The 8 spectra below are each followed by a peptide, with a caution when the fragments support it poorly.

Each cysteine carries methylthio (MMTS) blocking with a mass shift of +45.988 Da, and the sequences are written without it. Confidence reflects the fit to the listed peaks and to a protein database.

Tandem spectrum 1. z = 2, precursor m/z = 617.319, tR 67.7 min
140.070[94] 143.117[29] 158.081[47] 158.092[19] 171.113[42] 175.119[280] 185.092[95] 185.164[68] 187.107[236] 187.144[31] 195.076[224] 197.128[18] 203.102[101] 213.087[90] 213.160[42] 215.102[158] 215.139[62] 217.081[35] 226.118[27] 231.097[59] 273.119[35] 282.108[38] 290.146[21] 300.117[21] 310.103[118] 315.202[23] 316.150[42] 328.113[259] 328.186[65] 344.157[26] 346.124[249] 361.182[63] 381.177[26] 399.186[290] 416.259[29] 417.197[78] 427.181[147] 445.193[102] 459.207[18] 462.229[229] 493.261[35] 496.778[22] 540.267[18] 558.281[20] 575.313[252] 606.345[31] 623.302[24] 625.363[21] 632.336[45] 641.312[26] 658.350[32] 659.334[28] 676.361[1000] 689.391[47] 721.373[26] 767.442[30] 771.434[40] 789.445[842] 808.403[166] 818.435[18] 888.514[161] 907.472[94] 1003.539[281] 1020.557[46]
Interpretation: ETDVITLTADR (high)
Explained intensity: 75% | Protein's organism: Marchantia polymorpha | Residues whose order the peaks leave open: E1-T2
Fragment assignments: 158.092 = y(1)-NH3, 175.119 = y(1), 185.164 = internal VI-CO, 187.107 = internal DV-CO, 187.144 = internal IT-CO, 197.128 = internal IT-H2O, 203.102 = a(2), 213.087 = b(2)-H2O, 213.160 = internal VI, 215.102 = internal DV, 215.139 = internal IT, 217.081 = internal TD, 231.097 = b(2), 273.119 = y(2)-NH3, 290.146 = y(2), 316.150 = internal TDV, 328.113 = b(3)-H2O, 328.186 = internal DVI, 344.157 = y(3)-NH3, 346.124 = b(3), 361.182 = y(3), 417.197 = a(4), 427.181 = b(4)-H2O, 445.193 = b(4), 462.229 = y(4), 540.267 = b(5)-H2O, 558.281 = b(5), 575.313 = y(5), 641.312 = b(6)-H2O, 658.350 = y(6)-H2O, 676.361 = y(6), 771.434 = y(7)-H2O, 789.445 = y(7), 888.514 = y(8), 1003.539 = y(9)

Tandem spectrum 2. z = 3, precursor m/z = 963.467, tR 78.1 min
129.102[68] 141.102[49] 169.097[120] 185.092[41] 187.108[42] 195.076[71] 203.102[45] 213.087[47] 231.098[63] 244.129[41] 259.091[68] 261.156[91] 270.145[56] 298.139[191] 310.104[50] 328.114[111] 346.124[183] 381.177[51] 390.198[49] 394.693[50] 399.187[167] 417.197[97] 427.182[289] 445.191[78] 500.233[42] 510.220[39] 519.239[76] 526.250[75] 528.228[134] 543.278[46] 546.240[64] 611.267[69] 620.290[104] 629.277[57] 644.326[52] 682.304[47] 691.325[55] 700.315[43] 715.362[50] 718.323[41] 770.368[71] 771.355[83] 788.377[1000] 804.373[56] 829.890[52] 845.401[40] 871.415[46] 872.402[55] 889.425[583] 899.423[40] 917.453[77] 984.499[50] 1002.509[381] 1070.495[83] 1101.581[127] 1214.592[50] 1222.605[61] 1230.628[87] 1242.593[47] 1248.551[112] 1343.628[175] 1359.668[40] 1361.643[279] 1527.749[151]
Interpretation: ETDVTTATADKDLPAEEVLTPATEENK (high)
Explained intensity: 86% | Protein's organism: Marchantia polymorpha | Residues whose order the peaks leave open: E1-T2, T6-A7, T8-D12, P14-A15, N26-K27
Fragment assignments: 129.102 = y(1)-H2O, 141.102 = internal PA-CO, 169.097 = internal PA, 203.102 = a(2), 213.087 = b(2)-H2O, 231.098 = b(2), 244.129 = y(2)-NH3, 259.091 = internal EE, 261.156 = y(2), 270.145 = internal TPA, 298.139 = internal PAE, 328.114 = b(3)-H2O, 346.124 = b(3), 390.198 = y(3), 394.693 = y(7)++, 399.187 = internal PATE, 417.197 = a(4), 427.182 = b(4)-H2O, 445.191 = b(4), 519.239 = y(4), 526.250 = internal PAEEV, 528.228 = b(5)-H2O, 546.240 = b(5), 620.290 = y(5), 629.277 = b(6)-H2O, 691.325 = y(6), 700.315 = b(7)-H2O, 718.323 = b(7), 770.368 = y(7)-H2O, 771.355 = y(7)-NH3, 788.377 = y(7), 829.890 = b(16)++, 871.415 = y(8)-H2O, 872.402 = b(9)-H2O, 889.425 = y(8), 984.499 = y(9)-H2O, 1002.509 = y(9), 1101.581 = y(10), 1222.605 = y(23)++, 1230.628 = y(11), 1248.551 = b(12), 1343.628 = b(13)-H2O, 1359.668 = y(12), 1361.643 = b(13), 1527.749 = y(14)

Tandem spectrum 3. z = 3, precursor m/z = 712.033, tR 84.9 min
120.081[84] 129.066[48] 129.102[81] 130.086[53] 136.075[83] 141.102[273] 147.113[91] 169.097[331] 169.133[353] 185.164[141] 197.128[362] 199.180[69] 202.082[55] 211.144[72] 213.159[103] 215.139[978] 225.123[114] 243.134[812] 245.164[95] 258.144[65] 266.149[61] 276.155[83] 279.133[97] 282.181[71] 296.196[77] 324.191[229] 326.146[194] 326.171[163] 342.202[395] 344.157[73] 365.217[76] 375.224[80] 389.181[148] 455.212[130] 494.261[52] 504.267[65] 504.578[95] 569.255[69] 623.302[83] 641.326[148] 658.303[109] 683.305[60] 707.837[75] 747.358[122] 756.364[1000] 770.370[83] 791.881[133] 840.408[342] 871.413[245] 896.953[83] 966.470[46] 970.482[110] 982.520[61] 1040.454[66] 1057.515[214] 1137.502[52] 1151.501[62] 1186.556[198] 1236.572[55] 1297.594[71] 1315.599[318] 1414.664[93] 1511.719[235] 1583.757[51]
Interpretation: EIVLPAPVEESVTEHEVEK (high)
Explained intensity: 84% | Protein's organism: Marchantia polymorpha | Residues whose order the peaks leave open: E1-I2
Fragment assignments: 129.102 = y(1)-H2O, 130.086 = y(1)-NH3, 141.102 = internal PA-CO, 147.113 = y(1), 169.097 = internal PA, 169.133 = internal PV-CO, 185.164 = internal IV-CO, 197.128 = internal PV, 211.144 = internal LP, 213.159 = internal IV, 215.139 = a(2), 225.123 = b(2)-H2O, 243.134 = b(2), 258.144 = y(2)-H2O, 266.149 = internal PAP, 276.155 = y(2), 282.181 = internal LPA, 324.191 = b(3)-H2O, 326.171 = internal PVE, 342.202 = b(3), 365.217 = internal PAPV, 375.224 = y(3), 455.212 = internal PVEE, 494.261 = internal PAPVE, 504.267 = y(4), 623.302 = internal PAPVEE, 641.326 = y(5), 658.303 = y(11)++, 707.837 = y(12)++, 747.358 = y(13)-H2O++, 756.364 = y(13)++, 770.370 = y(6), 791.881 = y(14)++, 840.408 = y(15)++, 871.413 = y(7), 896.953 = y(16)++, 970.482 = y(8), 1057.515 = y(9), 1186.556 = y(10), 1297.594 = y(11)-H2O, 1315.599 = y(11), 1414.664 = y(12), 1511.719 = y(13)

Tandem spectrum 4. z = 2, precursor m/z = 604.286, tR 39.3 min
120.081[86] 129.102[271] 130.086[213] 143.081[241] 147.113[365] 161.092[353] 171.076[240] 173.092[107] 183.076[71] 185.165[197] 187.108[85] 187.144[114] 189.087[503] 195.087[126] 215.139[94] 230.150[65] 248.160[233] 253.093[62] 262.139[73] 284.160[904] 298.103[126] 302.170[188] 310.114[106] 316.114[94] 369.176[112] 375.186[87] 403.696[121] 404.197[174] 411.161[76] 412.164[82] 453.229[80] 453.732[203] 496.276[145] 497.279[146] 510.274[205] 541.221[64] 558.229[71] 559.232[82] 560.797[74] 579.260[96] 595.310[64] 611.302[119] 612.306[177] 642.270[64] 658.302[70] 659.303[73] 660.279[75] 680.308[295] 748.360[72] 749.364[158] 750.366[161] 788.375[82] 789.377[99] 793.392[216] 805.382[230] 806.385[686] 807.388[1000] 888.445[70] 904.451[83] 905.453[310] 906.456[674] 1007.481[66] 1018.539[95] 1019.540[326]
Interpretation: EADVITSTEDK (high)
Explained intensity: 18% | Protein's organism: Marchantia polymorpha | Residues whose order the peaks leave open: E1-A2, S7-E9
Fragment assignments: 129.102 = y(1)-H2O, 130.086 = y(1)-NH3, 147.113 = y(1), 173.092 = a(2), 183.076 = b(2)-H2O, 262.139 = y(2), 298.103 = b(3)-H2O, 316.114 = b(3), 579.260 = y(5), 611.302 = b(6)-H2O, 680.308 = y(6), 793.392 = y(7), 1007.481 = y(9)
Apparently also in the isolation window: STLVGHDTFTK [z=2] - 189.087 = b(2), 248.160 = y(2), 302.170 = b(3), 496.276 = y(4), 748.360 = y(6), 805.382 = y(7), 904.451 = y(8)

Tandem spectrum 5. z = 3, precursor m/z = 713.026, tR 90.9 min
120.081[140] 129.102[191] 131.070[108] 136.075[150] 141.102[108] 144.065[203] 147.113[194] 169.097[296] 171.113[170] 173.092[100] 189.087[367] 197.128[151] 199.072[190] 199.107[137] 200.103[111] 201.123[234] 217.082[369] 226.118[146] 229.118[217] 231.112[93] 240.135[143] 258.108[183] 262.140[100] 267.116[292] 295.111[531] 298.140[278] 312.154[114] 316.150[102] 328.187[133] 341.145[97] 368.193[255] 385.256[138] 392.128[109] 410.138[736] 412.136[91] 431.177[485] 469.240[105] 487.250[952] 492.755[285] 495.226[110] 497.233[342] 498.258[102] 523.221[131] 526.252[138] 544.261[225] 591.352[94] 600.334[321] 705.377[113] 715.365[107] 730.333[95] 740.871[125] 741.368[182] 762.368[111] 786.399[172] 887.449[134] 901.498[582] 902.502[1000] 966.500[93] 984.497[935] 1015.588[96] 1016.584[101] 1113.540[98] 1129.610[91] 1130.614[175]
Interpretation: DTVDIIPAAQEPTADLPQDK (low); or DTVDILPAAQEPTADLPQDK (low)
Fragment assignments (best match): 129.102 = y(1)-H2O, 147.113 = y(1), 189.087 = a(2), 199.072 = b(2)-H2O, 217.082 = b(2), 240.135 = internal PAA, 262.140 = y(2), 298.140 = b(3)-H2O, 316.150 = b(3), 328.187 = internal VDI, 341.145 = internal PQD, 368.193 = internal PAAQ, 431.177 = b(4), 469.240 = y(4)-H2O, 487.250 = y(4), 492.755 = y(9)++, 497.233 = internal PAAQE, 498.258 = internal PTADL, 526.252 = b(5)-H2O, 544.261 = b(5), 600.334 = y(5), 715.365 = y(6), 740.871 = y(14)++, 741.368 = y(14)++ isotope, 786.399 = y(7), 887.449 = y(8), 966.500 = y(9)-H2O, 984.497 = y(9), 1113.540 = y(10)

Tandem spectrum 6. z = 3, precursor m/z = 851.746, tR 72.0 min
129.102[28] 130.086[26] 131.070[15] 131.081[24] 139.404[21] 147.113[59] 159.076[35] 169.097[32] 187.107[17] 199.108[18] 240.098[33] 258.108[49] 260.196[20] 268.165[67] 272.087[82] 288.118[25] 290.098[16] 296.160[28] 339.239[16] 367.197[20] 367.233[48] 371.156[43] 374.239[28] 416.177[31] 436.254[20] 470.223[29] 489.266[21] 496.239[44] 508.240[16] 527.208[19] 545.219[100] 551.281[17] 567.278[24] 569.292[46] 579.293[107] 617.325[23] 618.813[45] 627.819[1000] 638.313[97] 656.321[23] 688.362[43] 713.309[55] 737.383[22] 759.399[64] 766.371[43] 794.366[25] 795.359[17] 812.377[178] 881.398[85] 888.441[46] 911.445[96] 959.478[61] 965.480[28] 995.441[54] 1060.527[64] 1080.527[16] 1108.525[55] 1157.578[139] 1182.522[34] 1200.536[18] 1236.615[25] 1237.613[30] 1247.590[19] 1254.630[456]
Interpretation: SAEQEPAVVSDSVPPTAEAAQDNIK (high)
Explained intensity: 85% | Protein's organism: Marchantia polymorpha | Residues whose order the peaks leave open: S1-A2, P6-A7, S10-S12
Fragment assignments: 129.102 = y(1)-H2O, 130.086 = y(1)-NH3, 131.081 = a(2), 147.113 = y(1), 159.076 = b(2), 169.097 = internal PA, 187.107 = internal VS, 199.108 = internal PT, 240.098 = internal EQ-H2O, 258.108 = internal EQ, 260.196 = y(2), 268.165 = internal PAV, 272.087 = internal SDS-H2O, 288.118 = b(3), 290.098 = internal SDS, 296.160 = internal PPT, 367.197 = internal PPTA, 367.233 = internal PAVV, 374.239 = y(3), 416.177 = b(4), 470.223 = internal PTAEA, 489.266 = y(4), 496.239 = internal PPTAE, 527.208 = b(5)-H2O, 545.219 = b(5), 567.278 = internal PPTAEA, 569.292 = internal PAVVSD, 579.293 = y(11)++, 617.325 = y(5), 618.813 = y(12)-H2O++, 627.819 = y(12)++, 688.362 = y(6), 713.309 = b(7), 759.399 = y(7), 794.366 = b(8)-H2O, 812.377 = b(8), 888.441 = y(8), 911.445 = b(9), 959.478 = y(9), 1060.527 = y(10), 1157.578 = y(11), 1182.522 = b(12)-H2O, 1200.536 = b(12), 1236.615 = y(12)-H2O, 1237.613 = y(12)-NH3, 1254.630 = y(12)

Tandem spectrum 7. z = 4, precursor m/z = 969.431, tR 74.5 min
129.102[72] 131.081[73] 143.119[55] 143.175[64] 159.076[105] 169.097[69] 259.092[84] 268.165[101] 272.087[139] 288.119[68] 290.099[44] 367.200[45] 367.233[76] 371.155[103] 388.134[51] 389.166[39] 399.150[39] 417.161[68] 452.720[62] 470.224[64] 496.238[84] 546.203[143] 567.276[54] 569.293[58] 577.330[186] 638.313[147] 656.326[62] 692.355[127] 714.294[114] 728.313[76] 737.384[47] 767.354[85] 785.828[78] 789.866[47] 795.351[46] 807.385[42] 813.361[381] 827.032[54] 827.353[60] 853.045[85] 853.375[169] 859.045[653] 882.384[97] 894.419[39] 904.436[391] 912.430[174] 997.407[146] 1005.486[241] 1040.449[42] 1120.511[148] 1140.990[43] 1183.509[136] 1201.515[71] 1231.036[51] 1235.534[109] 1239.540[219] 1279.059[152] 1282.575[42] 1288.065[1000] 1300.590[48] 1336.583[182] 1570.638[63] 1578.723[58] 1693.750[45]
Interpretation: SAEEEPAVVSDSVPPTAEAAEDDNKTDDTPDDTTLSR (high)
Explained intensity: 81% | Protein's organism: Marchantia polymorpha | Residues whose order the peaks leave open: S1-A2, P6-A7, S10-S12, P15-E18, A19-D22, N24-K25, T33-R37
Fragment assignments: 131.081 = a(2), 159.076 = b(2), 169.097 = internal PA, 259.092 = internal EE, 268.165 = internal PAV, 272.087 = internal SDS-H2O, 288.119 = b(3), 290.099 = internal SDS, 367.200 = internal PPTA, 367.233 = internal PAVV, 388.134 = internal EEE, 389.166 = a(4), 399.150 = b(4)-H2O, 417.161 = b(4), 452.720 = y(8)++, 470.224 = internal PTAEA, 496.238 = internal PPTAE, 546.203 = b(5), 567.276 = internal PPTAEA, 569.293 = internal PAVVSD, 577.330 = y(5), 692.355 = y(6), 714.294 = b(7), 789.866 = y(14)++, 795.351 = b(8)-H2O, 807.385 = y(7), 813.361 = b(8), 859.045 = y(24)+++, 894.419 = b(9)-H2O, 904.436 = y(8), 912.430 = b(9), 1005.486 = y(9), 1040.449 = y(19)++, 1120.511 = y(10), 1183.509 = b(12)-H2O, 1201.515 = b(12), 1231.036 = y(23)-NH3++, 1235.534 = y(11), 1239.540 = y(23)++, 1279.059 = y(24)-H2O++, 1282.575 = b(13)-H2O, 1288.065 = y(24)++, 1300.590 = b(13), 1336.583 = y(12), 1578.723 = y(14), 1693.750 = y(15)

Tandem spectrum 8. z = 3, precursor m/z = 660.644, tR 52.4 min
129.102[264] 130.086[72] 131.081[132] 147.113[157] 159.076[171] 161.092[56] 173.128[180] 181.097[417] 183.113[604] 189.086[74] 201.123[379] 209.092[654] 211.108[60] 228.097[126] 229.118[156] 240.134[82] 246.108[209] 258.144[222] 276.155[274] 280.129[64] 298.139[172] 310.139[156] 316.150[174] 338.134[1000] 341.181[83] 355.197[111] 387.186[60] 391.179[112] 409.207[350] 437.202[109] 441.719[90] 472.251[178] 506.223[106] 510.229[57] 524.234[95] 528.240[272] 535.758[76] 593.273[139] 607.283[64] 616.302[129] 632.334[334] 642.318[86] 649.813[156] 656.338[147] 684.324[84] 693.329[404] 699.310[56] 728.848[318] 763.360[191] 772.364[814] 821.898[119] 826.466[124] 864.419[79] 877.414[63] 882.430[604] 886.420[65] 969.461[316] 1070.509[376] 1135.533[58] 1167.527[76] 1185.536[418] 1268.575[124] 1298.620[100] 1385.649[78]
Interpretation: (-17.03)-QPEVSASLDTSPEKHDEK (high)
Explained intensity: 90% | Protein's organism: Marchantia polymorpha | Residues whose order the peaks leave open: Q1-P2, P12-E13
Fragment assignments: 129.102 = y(1)-H2O, 130.086 = y(1)-NH3, 131.081 = internal SA-CO, 147.113 = y(1), 159.076 = internal SA, 161.092 = internal TS-CO, 173.128 = internal SL-CO, 181.097 = a(2), 183.113 = internal SL-H2O, 189.086 = internal TS, 201.123 = internal SL, 209.092 = b(2), 211.108 = internal EV-H2O, 228.097 = internal SAS-H2O, 229.118 = internal EV, 246.108 = internal SAS, 258.144 = y(2)-H2O, 276.155 = y(2), 298.139 = internal EVS-H2O, 310.139 = a(3), 316.150 = internal EVS, 338.134 = b(3), 355.197 = internal PEK, 387.186 = internal EVSA, 391.179 = y(3), 409.207 = a(4), 437.202 = b(4), 441.719 = y(7)++, 506.223 = b(5)-H2O, 510.229 = y(4)-H2O, 524.234 = b(5), 528.240 = y(4), 535.758 = y(9)++, 593.273 = y(10)++, 607.283 = internal PEKHD, 649.813 = y(11)++, 656.338 = y(5), 684.324 = y(12)-H2O++, 693.329 = y(12)++, 728.848 = y(13)++, 763.360 = y(14)-H2O++, 772.364 = y(14)++, 821.898 = y(15)++, 864.419 = y(7)-H2O, 877.414 = y(16)-H2O++, 882.430 = y(7), 886.420 = y(16)++, 969.461 = y(8), 1070.509 = y(9), 1167.527 = y(10)-H2O, 1185.536 = y(10), 1298.620 = y(11), 1385.649 = y(12)

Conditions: This one is from Marchantia polymorpha. Proteolysis: trypsin. Fragmentation by HCD; spectra measured on Orbitrap Exploris 480.